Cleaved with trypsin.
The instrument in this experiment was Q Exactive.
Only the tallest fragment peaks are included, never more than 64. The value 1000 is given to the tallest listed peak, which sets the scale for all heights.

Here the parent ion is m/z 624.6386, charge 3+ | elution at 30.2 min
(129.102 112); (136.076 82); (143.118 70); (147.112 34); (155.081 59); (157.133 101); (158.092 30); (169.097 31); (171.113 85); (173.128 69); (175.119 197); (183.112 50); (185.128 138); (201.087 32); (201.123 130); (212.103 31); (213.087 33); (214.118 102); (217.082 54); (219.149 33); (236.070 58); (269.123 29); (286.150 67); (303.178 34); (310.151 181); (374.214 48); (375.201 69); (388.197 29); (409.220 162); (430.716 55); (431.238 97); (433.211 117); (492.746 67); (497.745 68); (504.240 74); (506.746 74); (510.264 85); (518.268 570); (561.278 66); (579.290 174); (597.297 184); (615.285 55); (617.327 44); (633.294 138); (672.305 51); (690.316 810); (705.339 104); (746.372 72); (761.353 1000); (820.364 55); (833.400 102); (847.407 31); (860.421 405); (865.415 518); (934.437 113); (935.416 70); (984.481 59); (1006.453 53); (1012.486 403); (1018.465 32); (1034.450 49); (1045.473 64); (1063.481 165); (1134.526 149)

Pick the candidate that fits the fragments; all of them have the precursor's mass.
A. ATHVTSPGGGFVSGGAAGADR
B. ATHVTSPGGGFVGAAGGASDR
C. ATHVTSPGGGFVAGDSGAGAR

Candidate C.

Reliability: 99%
Peaks accounted for: 143.12 [internal VA-CO], 155.08 [b2-H2O], 158.09 [y1-NH3], 171.11 [internal VA], 173.13 [internal VT-CO], 175.12 [y1], 183.11 [internal VT-H2O], 201.12 [internal VT], 212.10 [internal PGG], 269.12 [internal PGGG], 286.15 [y3-NH3], 303.18 [y3], 310.15 [b3], 374.21 [y4], 375.20 [internal GFVA], 409.22 [b4], 430.72 [y10²⁺], 431.24 [y5], 433.21 [b10²⁺], 497.75 [b11-H2O²⁺], 506.75 [b11²⁺], 510.26 [b5], 518.27 [y6], 579.29 [b6-H2O], 597.30 [b6], 615.29 [y7-H2O], 633.29 [y7], 672.31 [y8-H2O], 690.32 [y8], 761.35 [y9], 847.41 [b10-H2O], 860.42 [y10], 865.42 [b10], 1012.49 [b11]